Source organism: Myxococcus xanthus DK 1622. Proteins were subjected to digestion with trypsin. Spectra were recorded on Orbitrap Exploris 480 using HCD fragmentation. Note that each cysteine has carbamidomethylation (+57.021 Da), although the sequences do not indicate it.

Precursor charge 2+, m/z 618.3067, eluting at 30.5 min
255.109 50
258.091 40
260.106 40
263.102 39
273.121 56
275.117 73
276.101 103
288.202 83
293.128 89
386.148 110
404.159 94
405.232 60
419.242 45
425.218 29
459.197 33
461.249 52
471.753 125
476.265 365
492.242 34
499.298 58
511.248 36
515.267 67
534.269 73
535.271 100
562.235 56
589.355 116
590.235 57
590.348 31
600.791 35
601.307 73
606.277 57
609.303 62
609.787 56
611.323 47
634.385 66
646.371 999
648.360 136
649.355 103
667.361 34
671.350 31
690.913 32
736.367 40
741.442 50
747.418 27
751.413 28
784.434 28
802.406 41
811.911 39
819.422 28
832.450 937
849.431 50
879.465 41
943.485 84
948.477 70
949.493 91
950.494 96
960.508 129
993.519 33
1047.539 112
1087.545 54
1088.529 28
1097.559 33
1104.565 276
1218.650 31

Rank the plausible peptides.
  MGSQWGLGMLR (99%)

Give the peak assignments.
GSQ-H2O internal at 255.109, b3-H2O at 258.091, GSQ internal at 273.121, b3 at 276.101, y2 at 288.202, b4-H2O at 386.148, b4 at 404.159, y3 at 419.242, GSQW internal at 459.197, y4 at 476.265, y9-H2O 2+ at 515.267, y5 at 589.355, b5 at 590.235, prec-H2O 2+ at 609.303, prec-NH3 2+ at 609.787, y6 at 646.371, y7 at 832.450, y8-NH3 at 943.485, y8 at 960.508, y9 at 1047.539, y10-NH3 at 1087.545, y10 at 1104.565

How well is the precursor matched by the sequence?
From the calculated m/z, 618.3048, an error of +3.0 ppm follows.